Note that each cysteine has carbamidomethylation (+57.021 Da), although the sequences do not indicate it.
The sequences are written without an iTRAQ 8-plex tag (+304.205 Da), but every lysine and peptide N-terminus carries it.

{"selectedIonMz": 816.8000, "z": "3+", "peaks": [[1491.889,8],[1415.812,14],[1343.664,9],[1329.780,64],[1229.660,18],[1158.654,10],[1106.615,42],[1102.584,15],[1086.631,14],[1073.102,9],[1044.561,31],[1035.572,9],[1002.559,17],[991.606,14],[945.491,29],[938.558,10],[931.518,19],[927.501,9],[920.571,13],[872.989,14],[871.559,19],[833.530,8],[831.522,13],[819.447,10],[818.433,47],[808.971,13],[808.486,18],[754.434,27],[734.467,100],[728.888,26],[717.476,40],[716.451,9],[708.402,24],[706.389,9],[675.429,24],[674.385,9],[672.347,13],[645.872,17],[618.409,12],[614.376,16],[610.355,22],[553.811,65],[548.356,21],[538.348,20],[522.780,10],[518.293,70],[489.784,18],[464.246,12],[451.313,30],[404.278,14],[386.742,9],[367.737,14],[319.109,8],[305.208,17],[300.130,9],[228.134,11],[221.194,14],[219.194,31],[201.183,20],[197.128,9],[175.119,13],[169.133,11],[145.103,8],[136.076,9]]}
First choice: VTLVGGM[Oxidation]GAIAGVAIGM[Oxidation]YK [99%]
PTMs: oxidation on M7 and oxidation on M17
Formula: C95[13C]14H186N26[15N]2O30S2
Calculated monoisotopic mass: 2447.3741 Da
Precursor error: +1.6 ppm
From protein: Transmembrane protein (PHATRDRAFT_37087, B7G236)
Residues: 11-29
Measured neutral mass: 2447.378 Da
Order taken from the database: T2-L3, M7-G8, G12-V13, G16-M17
Identified fragments: 451.313 y1 | 614.376 y2 | 818.433 y4 | 931.518 y5 | 1002.559 y6 | 1158.654 y8 | 1229.660 y9 | 404.278 b1 | 618.409 b3 | 717.476 b4 | 831.522 b6 | 1035.572 b8 | 1106.615 b9 | 754.434 y4-CH4SO | 938.558 y6-CH4SO | 228.134 AGV internal | 136.076 immonium Y | 305.208 cleaved tag

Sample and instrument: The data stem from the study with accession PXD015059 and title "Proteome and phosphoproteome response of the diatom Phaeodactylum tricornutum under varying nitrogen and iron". Organism(s): Phaeodactylum tricornutum. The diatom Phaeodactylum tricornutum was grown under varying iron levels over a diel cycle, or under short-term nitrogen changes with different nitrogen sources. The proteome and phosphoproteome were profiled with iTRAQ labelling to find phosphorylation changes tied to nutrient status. Sample details: material: cells. Digested with trypsin. The data come from LTQ Orbitrap Velos.